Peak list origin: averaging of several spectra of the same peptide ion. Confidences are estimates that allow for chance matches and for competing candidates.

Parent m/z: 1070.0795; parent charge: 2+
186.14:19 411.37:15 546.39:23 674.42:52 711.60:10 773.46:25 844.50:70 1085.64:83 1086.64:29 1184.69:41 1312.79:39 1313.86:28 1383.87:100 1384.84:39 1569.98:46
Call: IQGASLSVAQVAAVAVGAGGGEAR
Conf.: highly likely
Also possible: none found
Molecular formula: C90H155N29O31; Explained intensity: 93%; Cleavages seen: 9 of 23; Residues the ladder does not order: I1-L6, S7-V8, A12-V14, G17-A18, G19-R24
Peak labels:
546.39  y_6
674.42  y_8 +GA
773.46  y_9 +V
844.50  y_10 +A
1085.64  y_13 +AAV
1184.69  y_14 +V
1312.79  y_15 +Q
1383.87  y_16 +A
1569.98  y_18 +SV
1086.64  y_13 M+1
1313.86  y_15 M+1
1384.84  y_16 M+1

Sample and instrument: Species of origin: Zea mays. The fragments were produced by HCD. Fragments were measured at unit resolution, so match them within 0.5 m/z.